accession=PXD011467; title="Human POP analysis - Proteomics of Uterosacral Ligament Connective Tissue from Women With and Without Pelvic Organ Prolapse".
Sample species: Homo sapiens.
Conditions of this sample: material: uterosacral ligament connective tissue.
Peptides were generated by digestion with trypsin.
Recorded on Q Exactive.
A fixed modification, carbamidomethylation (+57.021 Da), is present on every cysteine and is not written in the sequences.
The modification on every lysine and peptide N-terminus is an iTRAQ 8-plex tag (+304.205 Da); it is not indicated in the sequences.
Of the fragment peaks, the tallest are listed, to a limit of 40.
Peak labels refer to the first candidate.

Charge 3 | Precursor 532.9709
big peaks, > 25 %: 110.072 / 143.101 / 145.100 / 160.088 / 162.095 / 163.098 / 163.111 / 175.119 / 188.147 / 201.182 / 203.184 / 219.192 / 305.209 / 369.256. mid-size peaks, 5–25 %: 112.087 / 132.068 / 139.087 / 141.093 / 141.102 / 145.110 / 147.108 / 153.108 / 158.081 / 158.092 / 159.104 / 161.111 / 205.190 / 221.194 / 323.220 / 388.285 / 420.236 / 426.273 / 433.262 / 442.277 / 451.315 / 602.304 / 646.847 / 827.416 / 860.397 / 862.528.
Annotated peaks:
175.119 y1 +R
442.277 y4 +PAV
602.304 y5 +C
860.397 y7 +EE
369.256 b1^2 +K
158.092 y1-NH3
112.087 imm R-NH3
Best candidate: KEECPAVR, probability 0.90
Chemical formula: C54[13C]14H117N19[15N]2O20S
Theoretical neutral mass: 1595.8915 Da
Precursor error: -0.4 ppm
Cleavages seen: 4 of 7
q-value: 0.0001
From protein: Protein disulfide-isomerase (P4HB, P07237)
Protein positions: 309-316
Protein's organism: Homo sapiens
Order taken from the database: P5-V7